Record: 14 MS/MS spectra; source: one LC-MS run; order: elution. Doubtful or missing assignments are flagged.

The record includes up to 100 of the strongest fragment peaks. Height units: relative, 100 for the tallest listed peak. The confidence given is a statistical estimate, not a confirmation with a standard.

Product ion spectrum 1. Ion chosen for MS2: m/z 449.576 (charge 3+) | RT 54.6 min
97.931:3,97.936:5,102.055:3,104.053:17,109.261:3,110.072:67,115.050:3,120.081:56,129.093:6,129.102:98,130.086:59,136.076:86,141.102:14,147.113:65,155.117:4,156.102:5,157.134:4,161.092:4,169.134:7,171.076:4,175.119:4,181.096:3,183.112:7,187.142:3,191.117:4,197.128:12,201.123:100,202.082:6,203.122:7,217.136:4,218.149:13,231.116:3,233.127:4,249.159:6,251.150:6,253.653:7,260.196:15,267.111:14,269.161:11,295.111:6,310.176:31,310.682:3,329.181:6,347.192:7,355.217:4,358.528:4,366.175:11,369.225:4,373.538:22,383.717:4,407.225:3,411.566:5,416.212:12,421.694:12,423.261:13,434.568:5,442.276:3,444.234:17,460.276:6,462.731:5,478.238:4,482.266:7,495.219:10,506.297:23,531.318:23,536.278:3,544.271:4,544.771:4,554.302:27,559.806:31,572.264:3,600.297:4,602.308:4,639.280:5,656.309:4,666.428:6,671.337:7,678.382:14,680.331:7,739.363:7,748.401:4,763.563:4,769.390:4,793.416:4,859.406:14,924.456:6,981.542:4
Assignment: DIHEK[Carbamidomethyl]IMYIK, leaning, 75% or another sequence or form, doubtful, 25%
Identified fragments:
102.055: imm. E
104.053: imm. M
110.072: imm. H
129.102: y1-H2O
130.086: y1-NH3
136.076: imm. Y
147.113: y1
201.123: a2
251.150: internal IH
260.196: y2
295.111: internal MY
366.175: b3
373.538: y8+++
423.261: y3
462.731: b7++
482.266: y7-H2O++
495.219: b4
544.271: b8++
544.771: b8++ M+1
554.302: y4
559.806: y8++
680.331: b5
793.416: b6
924.456: b7
981.542: y7

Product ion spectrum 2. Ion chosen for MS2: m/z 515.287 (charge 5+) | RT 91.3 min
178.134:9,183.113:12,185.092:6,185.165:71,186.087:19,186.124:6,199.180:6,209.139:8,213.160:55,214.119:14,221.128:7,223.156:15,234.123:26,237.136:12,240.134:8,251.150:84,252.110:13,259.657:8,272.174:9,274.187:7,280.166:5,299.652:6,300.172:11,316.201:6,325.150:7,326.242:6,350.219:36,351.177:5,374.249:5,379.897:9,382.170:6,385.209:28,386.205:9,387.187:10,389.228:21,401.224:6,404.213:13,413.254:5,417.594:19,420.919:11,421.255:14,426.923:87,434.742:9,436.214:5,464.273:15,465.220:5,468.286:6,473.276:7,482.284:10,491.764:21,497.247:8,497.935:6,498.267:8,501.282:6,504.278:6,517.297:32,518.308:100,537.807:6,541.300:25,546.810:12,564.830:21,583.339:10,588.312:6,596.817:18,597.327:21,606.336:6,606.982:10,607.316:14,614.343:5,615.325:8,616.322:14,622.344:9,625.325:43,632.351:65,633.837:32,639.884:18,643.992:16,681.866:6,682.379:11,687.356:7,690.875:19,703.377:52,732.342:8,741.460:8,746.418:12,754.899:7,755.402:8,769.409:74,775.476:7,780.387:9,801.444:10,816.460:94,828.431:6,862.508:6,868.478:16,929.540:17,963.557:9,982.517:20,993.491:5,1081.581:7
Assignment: no reliable match

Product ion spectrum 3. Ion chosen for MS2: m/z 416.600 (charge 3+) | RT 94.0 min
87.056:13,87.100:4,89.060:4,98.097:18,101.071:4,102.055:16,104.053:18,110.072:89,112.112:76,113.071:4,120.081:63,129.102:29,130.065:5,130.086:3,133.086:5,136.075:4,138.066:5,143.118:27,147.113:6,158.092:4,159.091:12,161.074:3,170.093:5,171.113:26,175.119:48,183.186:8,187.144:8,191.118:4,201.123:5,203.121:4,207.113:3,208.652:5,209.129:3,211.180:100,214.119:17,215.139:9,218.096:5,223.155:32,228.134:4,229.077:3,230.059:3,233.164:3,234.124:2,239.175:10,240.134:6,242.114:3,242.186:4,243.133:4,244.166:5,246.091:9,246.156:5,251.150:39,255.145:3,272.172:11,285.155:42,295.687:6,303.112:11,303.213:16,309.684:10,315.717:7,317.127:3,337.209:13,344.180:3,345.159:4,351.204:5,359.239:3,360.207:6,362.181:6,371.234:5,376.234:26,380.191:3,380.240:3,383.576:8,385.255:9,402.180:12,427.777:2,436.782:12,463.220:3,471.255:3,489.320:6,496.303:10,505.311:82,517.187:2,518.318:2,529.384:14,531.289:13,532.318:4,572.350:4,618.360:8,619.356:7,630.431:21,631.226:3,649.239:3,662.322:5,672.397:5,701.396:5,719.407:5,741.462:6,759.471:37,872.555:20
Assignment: [Delta:H(2)C(2)]-VIHLETLLKR, leaning, 80% or another sequence or form, doubtful, 20%
Identified fragments:
98.097: a1
102.055: imm. E
110.072: imm. H
158.092: y1-NH3
175.119: y1
187.144: internal TL-CO
208.652: y3++
211.180: a2
215.139: internal TL
223.155: internal IH-CO
239.175: b2
242.186: internal LK
243.133: internal LE
251.150: internal IH
303.213: y2
309.684: b5++
315.717: y5++
337.209: y8+++
344.180: internal LET
351.204: b6-H2O++
360.207: b6++
362.181: internal HLE-H2O
371.234: y6-H2O++
376.234: b3
380.191: internal HLE
380.240: y6++
427.777: y7-H2O++
436.782: y7++
489.320: b4
496.303: y8-H2O++
505.311: y8++
529.384: y4
618.360: b5
630.431: y5
701.396: b6-H2O
719.407: b6
741.462: y6-H2O
759.471: y6
872.555: y7

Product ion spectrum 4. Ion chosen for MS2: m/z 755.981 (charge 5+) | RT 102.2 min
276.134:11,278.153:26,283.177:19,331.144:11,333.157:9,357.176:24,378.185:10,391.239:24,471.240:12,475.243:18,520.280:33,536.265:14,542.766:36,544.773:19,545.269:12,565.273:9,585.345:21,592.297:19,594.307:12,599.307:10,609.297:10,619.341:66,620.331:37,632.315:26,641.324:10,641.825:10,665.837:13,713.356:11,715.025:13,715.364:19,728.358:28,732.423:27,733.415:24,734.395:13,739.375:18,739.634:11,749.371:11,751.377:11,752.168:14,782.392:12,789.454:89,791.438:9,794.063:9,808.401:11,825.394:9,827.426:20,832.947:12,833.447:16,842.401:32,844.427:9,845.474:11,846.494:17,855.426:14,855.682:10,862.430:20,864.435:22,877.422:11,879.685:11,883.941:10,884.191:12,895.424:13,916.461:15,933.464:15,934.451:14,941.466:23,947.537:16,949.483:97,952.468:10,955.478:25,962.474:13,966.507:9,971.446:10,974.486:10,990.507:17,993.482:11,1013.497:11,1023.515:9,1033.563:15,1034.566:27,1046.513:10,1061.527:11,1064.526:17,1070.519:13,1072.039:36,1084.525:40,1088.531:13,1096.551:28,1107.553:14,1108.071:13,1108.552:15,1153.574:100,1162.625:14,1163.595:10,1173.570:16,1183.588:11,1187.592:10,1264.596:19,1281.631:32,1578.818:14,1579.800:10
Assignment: [Carbamyl]-IENPKTSQEVFVM[Oxidation]APHSKDPSIQGFC[Carbamidomethyl]GIVEIMK, tentative, 50% or IENPK[Carbamyl]TSQEVFVM[Oxidation]APHSKDPSIQGFC[Carbamidomethyl]GIVEIMK, tentative, 40%
The fragments leave the site open.
Identified fragments for the leading candidate:
278.153: y2
331.144: internal C[Carbamidomethyl]GI
333.157: internal QGF
357.176: internal QEV
391.239: y3
471.240: b8++
475.243: y8++
520.280: y4
565.273: internal PHSKD
619.341: y5
632.315: y11-H2O++
641.324: y11++
641.825: y11++ M+1
715.025: y19+++
715.364: y19+++ M+1
732.423: y6
789.454: y7
808.401: b14-H2O++
934.451: b16++
941.466: b8
949.483: y8
1023.515: y18++
1070.519: b9
1072.039: y19++
1096.551: y9
1107.553: y20++
1153.574: y10
1264.596: y11-NH3
1281.631: y11
1578.818: y14

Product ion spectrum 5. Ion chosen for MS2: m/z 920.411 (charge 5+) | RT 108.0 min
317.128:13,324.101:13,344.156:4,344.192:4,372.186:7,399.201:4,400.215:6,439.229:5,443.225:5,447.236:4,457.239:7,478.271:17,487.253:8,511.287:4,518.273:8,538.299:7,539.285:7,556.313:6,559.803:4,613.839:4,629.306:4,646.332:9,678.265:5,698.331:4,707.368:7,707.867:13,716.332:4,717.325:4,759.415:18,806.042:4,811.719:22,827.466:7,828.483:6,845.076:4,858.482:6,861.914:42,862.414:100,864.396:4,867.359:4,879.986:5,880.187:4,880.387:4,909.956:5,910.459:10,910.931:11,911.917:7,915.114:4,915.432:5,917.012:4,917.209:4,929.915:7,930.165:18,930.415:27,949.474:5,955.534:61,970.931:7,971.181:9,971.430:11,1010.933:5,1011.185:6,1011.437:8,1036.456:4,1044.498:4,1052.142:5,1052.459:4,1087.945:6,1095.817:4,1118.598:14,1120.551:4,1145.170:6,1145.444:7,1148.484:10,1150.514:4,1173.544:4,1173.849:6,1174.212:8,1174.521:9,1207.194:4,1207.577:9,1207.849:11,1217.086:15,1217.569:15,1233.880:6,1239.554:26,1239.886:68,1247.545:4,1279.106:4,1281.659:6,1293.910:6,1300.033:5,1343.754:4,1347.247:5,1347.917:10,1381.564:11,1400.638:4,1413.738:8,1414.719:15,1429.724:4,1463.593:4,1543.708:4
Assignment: AINTGVC[Carbamidomethyl]YPTSFMGC[Carbamidomethyl]HAGDKESYDDFKDFYYPVIQAYHK isolated at M+3, fairly confident, 90%
Mods: carbamidomethylation on C7 and carbamidomethylation on C15
Identified fragments:
317.128: internal GVC[Carbamidomethyl]
372.186: internal NTGV
400.215: b4
439.229: b5-H2O
447.236: y3
457.239: b5
478.271: y8++
518.273: y4
538.299: b6-H2O
539.285: b6-NH3
556.313: b6
559.803: y9++
629.306: y5-NH3
646.332: y5
698.331: b7-H2O
716.332: b7
759.415: y6
858.482: y7
909.956: y14++
910.459: y14++ M+1
955.534: y8
1118.598: y9
1207.194: y30+++
1239.554: y31+++
1239.886: y31+++ M+1
1281.659: y10
1293.910: y32+++
1347.247: y33+++

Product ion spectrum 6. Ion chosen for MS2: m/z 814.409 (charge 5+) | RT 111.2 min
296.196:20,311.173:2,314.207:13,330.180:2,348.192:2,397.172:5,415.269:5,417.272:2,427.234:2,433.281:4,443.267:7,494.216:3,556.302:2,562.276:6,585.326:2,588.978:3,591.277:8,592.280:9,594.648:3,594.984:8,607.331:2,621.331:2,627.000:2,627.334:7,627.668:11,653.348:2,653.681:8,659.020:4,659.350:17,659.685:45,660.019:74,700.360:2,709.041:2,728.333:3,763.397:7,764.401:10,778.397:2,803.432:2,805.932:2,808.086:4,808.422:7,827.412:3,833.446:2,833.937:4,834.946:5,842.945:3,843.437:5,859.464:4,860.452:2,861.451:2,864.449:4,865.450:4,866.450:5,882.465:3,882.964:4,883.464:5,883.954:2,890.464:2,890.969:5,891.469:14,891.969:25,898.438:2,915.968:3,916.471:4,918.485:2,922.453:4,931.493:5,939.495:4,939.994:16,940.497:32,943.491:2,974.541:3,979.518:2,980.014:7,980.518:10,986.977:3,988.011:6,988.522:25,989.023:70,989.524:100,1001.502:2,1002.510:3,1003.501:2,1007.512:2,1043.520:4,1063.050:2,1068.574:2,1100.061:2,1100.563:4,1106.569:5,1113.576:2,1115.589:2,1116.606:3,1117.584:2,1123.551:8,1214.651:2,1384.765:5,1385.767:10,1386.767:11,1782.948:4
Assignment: NLTVANSPYTINQDDANTIINKAEALSAPQAVSDDVHR isolated at M+2, tentative, 50% or another sequence or form, tentative, 50%
Identified fragments:
311.173: b3-H2O
562.276: y10++
700.360: b7
728.333: y6
827.412: y7
898.438: y8
1002.510: y28+++
1043.520: b10-H2O
1123.551: y10

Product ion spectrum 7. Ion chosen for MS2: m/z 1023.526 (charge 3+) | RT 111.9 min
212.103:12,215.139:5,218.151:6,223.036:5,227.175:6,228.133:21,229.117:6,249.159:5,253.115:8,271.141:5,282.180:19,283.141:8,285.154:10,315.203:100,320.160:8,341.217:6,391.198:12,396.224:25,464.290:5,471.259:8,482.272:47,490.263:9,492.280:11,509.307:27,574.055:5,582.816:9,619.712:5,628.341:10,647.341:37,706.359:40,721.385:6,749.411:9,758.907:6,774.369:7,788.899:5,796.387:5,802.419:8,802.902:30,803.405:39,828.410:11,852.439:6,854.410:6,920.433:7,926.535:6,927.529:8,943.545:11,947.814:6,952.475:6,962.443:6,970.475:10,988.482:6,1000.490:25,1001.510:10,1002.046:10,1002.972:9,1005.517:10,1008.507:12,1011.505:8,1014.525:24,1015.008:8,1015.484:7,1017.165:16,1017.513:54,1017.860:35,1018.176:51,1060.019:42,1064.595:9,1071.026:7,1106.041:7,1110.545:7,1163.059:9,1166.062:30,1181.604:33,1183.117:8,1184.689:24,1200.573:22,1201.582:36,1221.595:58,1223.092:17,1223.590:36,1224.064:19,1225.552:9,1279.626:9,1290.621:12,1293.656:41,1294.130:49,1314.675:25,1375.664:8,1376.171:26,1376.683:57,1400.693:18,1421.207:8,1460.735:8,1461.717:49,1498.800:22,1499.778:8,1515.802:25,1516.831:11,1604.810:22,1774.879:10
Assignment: RIPDIHRFEEPWSTGQILADAQNFAR isolated at M+1, tentative, 60% or another sequence or form, tentative, 40%
Identified fragments:
482.272: b4
582.816: b9++
647.341: b10++
706.359: y6
788.899: b12++
952.475: y17++
988.482: y9-NH3
1005.517: y9
1017.165: precursor-H2O+++
1017.513: precursor-NH3+++
1181.604: b20++
1293.656: b10
1774.879: y16

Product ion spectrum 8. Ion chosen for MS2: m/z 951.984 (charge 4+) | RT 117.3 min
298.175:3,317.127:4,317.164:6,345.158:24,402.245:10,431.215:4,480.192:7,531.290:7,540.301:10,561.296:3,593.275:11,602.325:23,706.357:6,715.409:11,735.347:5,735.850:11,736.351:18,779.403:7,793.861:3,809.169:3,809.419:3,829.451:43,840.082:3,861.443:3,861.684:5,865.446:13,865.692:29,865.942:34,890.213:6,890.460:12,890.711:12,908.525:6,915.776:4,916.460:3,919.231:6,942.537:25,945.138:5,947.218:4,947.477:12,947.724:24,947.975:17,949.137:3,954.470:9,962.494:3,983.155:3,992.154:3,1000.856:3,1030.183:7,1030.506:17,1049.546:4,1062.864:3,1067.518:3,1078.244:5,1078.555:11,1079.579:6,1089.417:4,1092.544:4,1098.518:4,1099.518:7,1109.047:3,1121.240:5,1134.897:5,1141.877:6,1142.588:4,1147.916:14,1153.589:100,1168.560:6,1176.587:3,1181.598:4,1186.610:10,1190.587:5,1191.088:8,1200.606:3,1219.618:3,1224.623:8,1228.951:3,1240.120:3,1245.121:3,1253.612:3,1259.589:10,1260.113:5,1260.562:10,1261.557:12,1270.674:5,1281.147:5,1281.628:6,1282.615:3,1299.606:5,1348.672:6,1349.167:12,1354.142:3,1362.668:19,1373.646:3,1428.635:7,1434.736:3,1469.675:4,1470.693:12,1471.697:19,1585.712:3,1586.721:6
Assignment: MNVPESFLPRNMNANLRMQFLGYHLNIAEVGAR isolated at M+2, fairly confident, 85% or another sequence or form, doubtful, 15%
Mods: none
Identified fragments:
317.127: internal MNA
317.164: a3
345.158: b3
402.245: y4
531.290: y5
540.301: y10++
602.325: y6
715.409: y7
829.451: y8
840.082: y22+++
865.446: y30++++
865.692: y30++++ M+1
865.942: y30++++ M+2
890.213: y31++++
890.460: y31++++ M+1
890.711: y31++++ M+2
942.537: y9
947.218: precursor-NH3++++
947.477: precursor-NH3++++ M+1
947.724: precursor-NH3++++ M+2
947.975: precursor-NH3++++ M+3
954.470: b24+++
962.494: y25+++
992.154: b25+++
1030.183: b26+++
1078.244: y28+++
1079.579: y10
1121.240: y29+++
1153.589: y30+++
1186.610: b31+++
1224.623: y32+++
1281.147: b22++
1354.142: b23-NH3++
1362.668: b23++
1434.736: y25-NH3++

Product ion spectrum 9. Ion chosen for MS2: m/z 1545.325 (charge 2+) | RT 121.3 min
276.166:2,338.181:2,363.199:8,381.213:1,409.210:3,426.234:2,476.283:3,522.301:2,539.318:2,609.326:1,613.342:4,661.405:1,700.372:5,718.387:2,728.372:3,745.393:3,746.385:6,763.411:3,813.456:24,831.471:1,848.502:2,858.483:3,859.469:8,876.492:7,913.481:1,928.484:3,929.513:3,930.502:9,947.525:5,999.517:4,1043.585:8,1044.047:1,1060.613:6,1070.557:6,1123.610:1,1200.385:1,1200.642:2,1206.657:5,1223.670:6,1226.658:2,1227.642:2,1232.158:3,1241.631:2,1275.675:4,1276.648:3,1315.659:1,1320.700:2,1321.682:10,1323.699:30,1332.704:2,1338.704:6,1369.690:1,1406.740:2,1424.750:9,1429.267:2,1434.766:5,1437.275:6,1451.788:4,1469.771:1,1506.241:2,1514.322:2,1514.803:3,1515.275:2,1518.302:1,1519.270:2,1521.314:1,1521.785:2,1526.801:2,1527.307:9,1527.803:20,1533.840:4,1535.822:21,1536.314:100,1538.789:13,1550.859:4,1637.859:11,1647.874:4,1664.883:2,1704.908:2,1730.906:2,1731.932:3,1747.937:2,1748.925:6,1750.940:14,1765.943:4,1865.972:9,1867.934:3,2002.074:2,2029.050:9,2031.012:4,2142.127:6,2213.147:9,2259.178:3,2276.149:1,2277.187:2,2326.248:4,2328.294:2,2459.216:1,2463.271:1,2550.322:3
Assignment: QSPLISHLALYDIVNTPGVAADLSHISTR isolated at M+1, confident, 99%
Mods: none
Identified fragments:
276.166: y2
338.181: internal ISH
363.199: y3
409.210: b4-NH3
426.234: b4
476.283: y4
539.318: b5
609.326: b6-NH3
613.342: y5
661.405: internal PLISHL
700.372: y6
745.393: b7-H2O
746.385: b7-NH3
763.411: b7
813.456: y7
848.502: a8
858.483: b8-H2O
859.469: b8-NH3
876.492: b8
928.484: y8
929.513: b9-H2O
930.502: b9-NH3
947.525: b9
999.517: y9
1043.585: b10-NH3
1060.613: b10
1070.557: y10
1206.657: b11-NH3
1223.670: b11
1226.658: y12
1232.158: y23++
1275.675: y24++
1320.700: b12-H2O
1321.682: b12-NH3
1323.699: y13
1338.704: b12
1406.740: y14-H2O
1424.750: y14
1434.766: b13-NH3
1437.275: y27++
1451.788: b13
1533.840: b14-NH3
1535.822: precursor-H2O++
1536.314: precursor-NH3++
1538.789: y15
1550.859: b14
1637.859: y16
1647.874: b15-NH3
1664.883: b15
1747.937: b16-H2O
1748.925: b16-NH3
1750.940: y17
1765.943: b16
1865.972: y18
2002.074: b19-NH3
2029.050: y19
2142.127: y20
2213.147: y21
2259.178: b22-NH3
2326.248: y22
2463.271: y23
2550.322: y24

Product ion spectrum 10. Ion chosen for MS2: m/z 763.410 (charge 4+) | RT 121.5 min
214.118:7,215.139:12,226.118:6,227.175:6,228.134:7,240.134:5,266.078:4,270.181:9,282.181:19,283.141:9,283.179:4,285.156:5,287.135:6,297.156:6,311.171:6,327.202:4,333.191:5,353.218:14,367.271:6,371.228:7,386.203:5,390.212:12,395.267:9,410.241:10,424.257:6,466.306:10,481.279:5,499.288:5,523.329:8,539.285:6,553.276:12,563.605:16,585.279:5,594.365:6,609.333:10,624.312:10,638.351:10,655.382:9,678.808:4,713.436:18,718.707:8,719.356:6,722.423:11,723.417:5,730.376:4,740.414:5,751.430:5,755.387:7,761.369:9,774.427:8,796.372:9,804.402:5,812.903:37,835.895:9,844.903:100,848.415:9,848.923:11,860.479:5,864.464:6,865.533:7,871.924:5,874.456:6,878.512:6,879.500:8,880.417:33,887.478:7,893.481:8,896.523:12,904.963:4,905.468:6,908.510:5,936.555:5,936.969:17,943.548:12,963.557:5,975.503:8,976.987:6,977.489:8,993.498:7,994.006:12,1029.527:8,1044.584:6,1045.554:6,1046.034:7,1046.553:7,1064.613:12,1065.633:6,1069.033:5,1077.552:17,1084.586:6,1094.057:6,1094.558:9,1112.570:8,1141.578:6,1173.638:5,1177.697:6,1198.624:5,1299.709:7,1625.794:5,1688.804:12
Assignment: GVLTANVLGAPALLAPGQFM[Oxidation]HTLHAYGWK isolated at M+1, fairly confident, 95%
Mods: oxidation on M20
Identified fragments:
214.118: internal NV
215.139: internal LT
226.118: internal GAP
227.175: internal LL
240.134: internal APA
270.181: b3
282.181: internal PAL
283.141: internal PGQ
285.156: internal ANV
287.135: internal TAN
297.156: internal GAPA
327.202: internal NVL
333.191: y2
353.218: b4-H2O
371.228: b4
386.203: internal TANV
390.212: y3
395.267: internal PALL
424.257: b5-H2O
539.285: b6-NH3
553.276: y4
563.605: y14+++
624.312: y5
638.351: b7-NH3
655.382: b7
718.707: y19+++
751.430: b8-NH3
761.369: y6
796.372: y13++
812.903: y14-CH4SO++
835.895: y14-H2O++
844.903: y14++
871.924: y15-NH3++
874.456: y7
878.512: b10-H2O
879.500: b10-NH3
880.417: y15++
887.478: b26+++
896.523: b10
904.963: y16-CH4SO++
905.468: y16-CH4SO++ M+1
936.969: y16++
975.503: y8
993.498: y17++
994.006: y17++ M+1
1029.527: b21-NH3++
1045.554: y19-CH4SO++
1064.613: b12
1069.033: y19-NH3++
1077.552: y19++
1094.558: y9-H2O
1112.570: y9
1141.578: y21++
1177.697: b13
1688.804: y14

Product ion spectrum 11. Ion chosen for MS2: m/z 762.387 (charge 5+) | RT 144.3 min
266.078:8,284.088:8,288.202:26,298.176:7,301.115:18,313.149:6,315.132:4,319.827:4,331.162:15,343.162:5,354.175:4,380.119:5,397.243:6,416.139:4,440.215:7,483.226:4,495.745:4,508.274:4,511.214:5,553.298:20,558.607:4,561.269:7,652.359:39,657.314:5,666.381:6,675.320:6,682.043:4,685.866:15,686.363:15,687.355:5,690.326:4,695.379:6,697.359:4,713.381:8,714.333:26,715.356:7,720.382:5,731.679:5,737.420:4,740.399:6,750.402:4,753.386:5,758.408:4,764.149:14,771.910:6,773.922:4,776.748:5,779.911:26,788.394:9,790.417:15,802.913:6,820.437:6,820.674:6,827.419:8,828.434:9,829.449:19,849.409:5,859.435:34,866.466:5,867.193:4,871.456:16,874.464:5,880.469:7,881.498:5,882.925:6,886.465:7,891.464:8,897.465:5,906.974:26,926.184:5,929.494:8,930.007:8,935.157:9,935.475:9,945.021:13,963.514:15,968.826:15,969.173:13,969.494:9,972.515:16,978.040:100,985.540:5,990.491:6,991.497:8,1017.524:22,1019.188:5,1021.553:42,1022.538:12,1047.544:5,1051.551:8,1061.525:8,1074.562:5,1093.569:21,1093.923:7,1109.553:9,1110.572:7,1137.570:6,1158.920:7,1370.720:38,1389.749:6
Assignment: DINGEGGIFTLDDLKEYIAGDAKPVIAYLGHMNGAK isolated at M+2, fairly confident, 85% or another sequence or form, doubtful, 15%
Mods: none
Identified fragments:
343.162: b3
495.745: y9++
511.214: b5-H2O
657.314: y6
685.866: y13++
686.363: y13++ M+1
714.333: y7
820.437: y23+++
827.419: y8
871.456: y17++
906.974: y18++
963.514: y19++
990.491: y9
991.497: y9 M+1
1017.524: y28+++
1061.525: y10
1109.553: y21++
1370.720: y13

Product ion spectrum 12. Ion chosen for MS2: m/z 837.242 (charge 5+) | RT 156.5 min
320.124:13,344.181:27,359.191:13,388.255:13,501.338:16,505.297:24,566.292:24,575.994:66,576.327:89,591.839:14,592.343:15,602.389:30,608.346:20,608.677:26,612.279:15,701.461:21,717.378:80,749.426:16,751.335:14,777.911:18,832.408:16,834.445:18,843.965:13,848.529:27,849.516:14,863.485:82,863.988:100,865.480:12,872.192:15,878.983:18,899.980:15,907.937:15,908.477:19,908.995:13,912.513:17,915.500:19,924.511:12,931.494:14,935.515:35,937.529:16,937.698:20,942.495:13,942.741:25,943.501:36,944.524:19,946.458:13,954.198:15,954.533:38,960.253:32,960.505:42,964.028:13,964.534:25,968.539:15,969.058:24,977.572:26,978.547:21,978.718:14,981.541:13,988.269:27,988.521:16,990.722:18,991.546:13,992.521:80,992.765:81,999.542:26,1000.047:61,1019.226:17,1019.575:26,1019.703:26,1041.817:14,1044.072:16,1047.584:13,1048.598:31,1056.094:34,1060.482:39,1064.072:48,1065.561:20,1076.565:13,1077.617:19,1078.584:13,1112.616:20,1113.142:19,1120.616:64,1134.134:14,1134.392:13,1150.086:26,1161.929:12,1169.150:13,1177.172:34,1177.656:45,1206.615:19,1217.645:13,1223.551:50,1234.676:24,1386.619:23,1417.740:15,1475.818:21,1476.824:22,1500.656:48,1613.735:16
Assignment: TLEAGLIPFRDFASLHLFALQLLINYYNNDPDTKEK isolated at M+2, fairly confident, 90%
Mods: none
Identified fragments:
344.181: b3
359.191: y6++
505.297: y4
612.279: y10++
717.378: y6
832.408: y7
924.511: b9-H2O
946.458: y8
1060.482: y9
1076.565: y18++
1150.086: y19++
1206.615: y20++
1223.551: y10
1386.619: y11
1500.656: y12
1613.735: y13

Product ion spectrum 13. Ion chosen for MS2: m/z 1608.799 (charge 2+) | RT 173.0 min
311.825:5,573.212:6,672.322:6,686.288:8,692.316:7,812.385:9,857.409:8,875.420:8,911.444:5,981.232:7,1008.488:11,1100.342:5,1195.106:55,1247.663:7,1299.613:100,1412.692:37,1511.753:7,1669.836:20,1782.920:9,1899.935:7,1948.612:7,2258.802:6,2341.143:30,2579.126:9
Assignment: SNSSWSLLPMQAMLSAVIPSYFISGGMGQR isolated at M+1, tentative, 60% or another sequence or form, tentative, 40%
Identified fragments:
672.322: internal PMQAML
692.316: y7
857.409: b8-H2O
875.420: b8
1299.613: y12
1412.692: y13
1511.753: y14
1669.836: y16
1782.920: y17
1899.935: b18-NH3
2341.143: y22

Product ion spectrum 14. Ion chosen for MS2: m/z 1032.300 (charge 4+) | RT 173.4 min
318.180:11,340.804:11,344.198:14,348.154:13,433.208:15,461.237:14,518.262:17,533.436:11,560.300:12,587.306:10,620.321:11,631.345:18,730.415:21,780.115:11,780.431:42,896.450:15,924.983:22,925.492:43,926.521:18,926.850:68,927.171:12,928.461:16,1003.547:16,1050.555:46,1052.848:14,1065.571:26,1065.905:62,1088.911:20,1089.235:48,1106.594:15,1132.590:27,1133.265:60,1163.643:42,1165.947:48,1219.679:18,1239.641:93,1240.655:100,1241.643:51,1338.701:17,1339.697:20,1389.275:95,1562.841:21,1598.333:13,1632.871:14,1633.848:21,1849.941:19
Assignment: GIAEFIVMAADTEPLEILLHLPLLC[Carbamidomethyl]EDKNVPYVFVR isolated at M+1, fairly confident, 85% or another sequence or form, doubtful, 15%
Mods: carbamidomethylation on C25
Identified fragments:
344.198: internal IVM
348.154: internal AEF
461.237: internal IAEF
518.262: b5
631.345: b6
730.415: b7
780.431: y6
924.983: y15++
925.492: y15++ M+1
926.521: y23+++
926.850: y23+++ M+1
1003.547: b10
1088.911: y28+++
1106.594: y18++
1132.590: y29+++
1219.679: y20++
1389.275: y23++
1632.871: y28++

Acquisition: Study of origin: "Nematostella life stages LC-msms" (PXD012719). Source organism: Nematostella vectensis. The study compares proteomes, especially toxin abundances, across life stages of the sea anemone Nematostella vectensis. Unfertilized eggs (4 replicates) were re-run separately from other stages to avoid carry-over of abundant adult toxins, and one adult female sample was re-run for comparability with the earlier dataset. The digestion used trypsin. The spectra come from Q Exactive, and fragmentation was by HCD.